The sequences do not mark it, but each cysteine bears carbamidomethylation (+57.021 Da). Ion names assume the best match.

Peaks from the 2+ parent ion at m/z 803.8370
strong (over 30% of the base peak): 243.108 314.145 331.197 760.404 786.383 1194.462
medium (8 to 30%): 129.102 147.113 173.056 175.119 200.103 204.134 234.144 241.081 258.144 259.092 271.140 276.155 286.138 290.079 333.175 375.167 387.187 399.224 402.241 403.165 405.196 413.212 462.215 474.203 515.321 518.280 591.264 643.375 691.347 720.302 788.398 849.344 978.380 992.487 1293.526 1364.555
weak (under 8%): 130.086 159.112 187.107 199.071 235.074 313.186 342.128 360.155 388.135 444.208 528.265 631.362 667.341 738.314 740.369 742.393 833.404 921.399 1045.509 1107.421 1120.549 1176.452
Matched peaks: y1 +K at 147.113, y2 +G at 204.134, y3 +E at 333.175, y4 +E at 462.215, y5 +E at 591.264, y6 +E at 720.302, y7 +E at 849.344, y8 +E at 978.380, y9 +E at 1107.421, y10 +S at 1194.462, y11 +V at 1293.526, y12 +A at 1364.555, b2 +[Carbamyl]-AQ at 243.108, b3 +A at 314.145, b4 +V at 413.212, y1-H2O at 129.102, y1-NH3 at 130.086, y2-NH3 at 187.107, y4-H2O at 444.208, y10-H2O at 1176.452, int AVS at 258.144, int AVSE at 387.187, int EEE at 388.135
Peptide matches:
#1 [Carbamyl]-AQAVSEEEEEEEGK 0.99
Theoretical neutral mass: 1605.6642 Da
Precursor error: -3.0 ppm
Intensity explained: 43%
Backbone bonds with an ion: 12 of 13
Protein match: ATP-dependent RNA helicase DDX24 (DDX24, Q9GZR7)
Location: 78-91
Taxon: Homo sapiens
Residues the ladder does not order: A1-Q2

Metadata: Species: Homo sapiens. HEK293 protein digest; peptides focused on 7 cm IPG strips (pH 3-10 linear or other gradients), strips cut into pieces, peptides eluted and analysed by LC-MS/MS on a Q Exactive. Conditions of this sample: run type: fraction series; strain: HEK293; material: cells; dose: 250 µg peptide; fraction: 01. Digestion of the proteins employed trypsin. MS2 fragmentation method: HCD.